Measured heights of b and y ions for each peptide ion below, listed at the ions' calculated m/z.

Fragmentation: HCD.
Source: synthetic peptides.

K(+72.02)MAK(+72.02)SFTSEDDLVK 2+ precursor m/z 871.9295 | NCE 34
1542.736,186[y13]  1411.695,570[y12]
1340.658,342[y11]  1140.542,836[y10]
1053.510,454[y9]  906.441,343[y8]
805.394,301[y7]  718.362,111[y6]
603.317,98[b4]  589.319,121[y5]
474.292,117[y4]  403.201,1000[b3]
403.201,1000[y7^2]  359.265,136[y3]
332.164,731[b2]  246.181,139[y2]
147.113,248[y1]

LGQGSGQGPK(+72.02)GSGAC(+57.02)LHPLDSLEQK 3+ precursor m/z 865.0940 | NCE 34
1611.780,57[y15]  1179.637,43[y10]
1066.553,199[y9]  1039.517,88[b11]
1038.992,93[b21^2]  983.489,139[y18^2]
929.494,1000[y8]  806.393,58[y15^2]
719.357,135[y6]  628.305,46[b7]
604.330,165[y5]  533.780,68[y9^2]
465.251,52[y8^2]  404.214,91[y3]
356.193,66[b4]  299.171,92[b3]
275.171,218[y2]  171.113,122[b2]
147.113,209[y1]

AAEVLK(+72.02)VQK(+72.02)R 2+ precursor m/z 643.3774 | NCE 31
1143.673,47[y8]  1111.636,101[b9]
1014.631,122[y7]  915.562,266[y6]
802.478,324[y5]  602.362,354[y4]
572.340,5[y8^2]  503.294,109[y3]
458.285,32[y6^2]  456.263,115[b8^2]
401.743,52[y5^2]  375.235,74[y2]
371.193,200[b4]  272.124,369[b3]
175.119,1000[y1]  143.081,445[b2]

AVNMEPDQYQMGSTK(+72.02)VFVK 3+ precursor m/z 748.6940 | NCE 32
1359.698,132[y11]  1196.634,136[y10]
1068.576,109[y9]  1049.485,755[b18^2]
937.535,1000[y8]  850.422,134[y14^2]
793.482,126[y6]  757.319,265[b7]
545.239,222[b5]  469.271,183[y8^2]
440.761,318[y7^2]  416.196,171[b4]
397.245,20[y6^2]  393.250,105[y3]
285.156,563[b3]  246.181,84[y2]
197.128,618[y3^2]  171.113,381[b2]
147.113,409[y1]

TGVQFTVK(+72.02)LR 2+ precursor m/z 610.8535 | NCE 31
1062.631,26[y8]  963.562,682[y7]
835.504,1000[y6]  733.388,22[b7]
688.435,552[y5]  634.320,45[b6]
587.388,267[y4]  560.330,16[y9^2]
533.272,39[b5]  488.319,847[y3]
467.256,33[b8^2]  386.203,168[b4]
344.721,11[y5^2]  288.203,415[y2]
258.145,398[b3]  175.119,374[y1]
159.076,389[b2]